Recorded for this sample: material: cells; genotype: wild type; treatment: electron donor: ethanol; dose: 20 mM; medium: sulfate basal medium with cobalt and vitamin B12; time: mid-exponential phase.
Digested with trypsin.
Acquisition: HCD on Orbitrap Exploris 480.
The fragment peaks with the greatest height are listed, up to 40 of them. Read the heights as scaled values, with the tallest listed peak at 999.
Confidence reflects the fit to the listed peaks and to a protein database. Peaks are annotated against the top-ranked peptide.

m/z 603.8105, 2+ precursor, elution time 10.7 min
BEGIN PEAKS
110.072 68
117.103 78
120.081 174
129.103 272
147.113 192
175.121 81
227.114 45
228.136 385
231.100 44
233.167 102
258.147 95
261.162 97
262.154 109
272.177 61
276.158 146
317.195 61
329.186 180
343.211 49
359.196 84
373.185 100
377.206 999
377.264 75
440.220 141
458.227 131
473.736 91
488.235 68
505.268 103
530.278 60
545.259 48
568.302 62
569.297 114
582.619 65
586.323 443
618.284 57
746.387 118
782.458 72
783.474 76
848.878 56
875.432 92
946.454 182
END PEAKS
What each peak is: 175.121 is y1 +R | 317.195 is y3 +AA | 618.284 is y6 +DAD | 746.387 is y7 +K | 875.432 is y8 +E | 946.454 is y9 +A | 473.736 is y9^2 | 530.278 is y10^2 +L | 261.162 is b2 +FL | 233.167 is a2 | 329.186 is AEK internal | 120.081 is imm. F
Assignment: FLAEKDADAAR (prob. 99%)
Calculated monoisotopic mass: 1205.6041 Da | Cleavages seen: 7 of 10 | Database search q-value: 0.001 | Observed mass: 1205.606 Da